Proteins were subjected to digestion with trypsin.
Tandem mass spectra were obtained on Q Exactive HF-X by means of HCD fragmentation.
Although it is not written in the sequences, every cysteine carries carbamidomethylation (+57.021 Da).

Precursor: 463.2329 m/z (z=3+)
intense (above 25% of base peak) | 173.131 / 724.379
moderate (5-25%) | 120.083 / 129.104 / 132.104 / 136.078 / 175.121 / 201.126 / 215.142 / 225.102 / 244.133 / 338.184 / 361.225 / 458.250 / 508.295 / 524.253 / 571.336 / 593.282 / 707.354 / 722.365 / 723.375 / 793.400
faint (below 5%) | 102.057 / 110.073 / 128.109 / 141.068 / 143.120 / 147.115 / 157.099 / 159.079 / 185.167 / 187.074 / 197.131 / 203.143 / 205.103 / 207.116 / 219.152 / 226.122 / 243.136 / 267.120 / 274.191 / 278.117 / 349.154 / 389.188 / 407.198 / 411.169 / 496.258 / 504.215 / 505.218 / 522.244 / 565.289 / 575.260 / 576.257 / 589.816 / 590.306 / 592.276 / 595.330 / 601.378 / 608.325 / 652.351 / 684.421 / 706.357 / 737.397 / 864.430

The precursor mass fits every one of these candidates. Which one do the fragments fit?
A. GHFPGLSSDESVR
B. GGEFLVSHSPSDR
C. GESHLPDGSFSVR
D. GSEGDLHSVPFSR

GESHLPDGSFSVR (C). Matches among the b and y ions: 3 for A, 1 for B, 10 for C and 1 for D.

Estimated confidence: very high
Matched peaks: 175.12 -> y1 +R | 274.19 -> y2 +V | 361.23 -> y3 +S | 508.30 -> y4 +F | 595.33 -> y5 +S | 652.35 -> y6 +G | 864.43 -> y8 +PD | 187.07 -> b2 +GE | 411.17 -> b4 +SH | 524.25 -> b5 +L | 159.08 -> a2 | 496.26 -> a5 | 338.18 -> internal SHL | 504.22 -> internal PDGSF | 102.06 -> imm(E) | 110.07 -> imm(H) | 120.08 -> imm(F)